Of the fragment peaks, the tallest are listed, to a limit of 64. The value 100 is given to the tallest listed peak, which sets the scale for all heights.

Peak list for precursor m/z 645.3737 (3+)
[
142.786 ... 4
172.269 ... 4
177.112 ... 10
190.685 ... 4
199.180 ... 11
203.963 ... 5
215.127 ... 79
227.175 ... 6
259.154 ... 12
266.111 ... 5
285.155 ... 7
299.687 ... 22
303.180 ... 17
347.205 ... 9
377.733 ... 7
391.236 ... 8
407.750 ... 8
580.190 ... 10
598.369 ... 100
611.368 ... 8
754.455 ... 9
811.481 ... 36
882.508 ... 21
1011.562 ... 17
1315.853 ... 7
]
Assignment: LINAVIAEVEAGGVPALAAR
How sure: 90%
Lower-ranked matches: nothing close
Modifications: none; Calculated mass: 1933.0997 Da; Precursor error: -0.2 ppm; Bond coverage: 6 of 19; Order taken from the database: N3-V9, G13-V14, P15-R20
Ion assignments:
y6: 598.369
y6^2: 299.687
y8: 754.455
y8^2: 377.733
y9: 811.481
y10: 882.508
y11: 1011.562
b2: 227.175
a2: 199.180
internal-NAV: 285.155

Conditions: The material is from Arabidopsis thaliana. Digested with trypsin.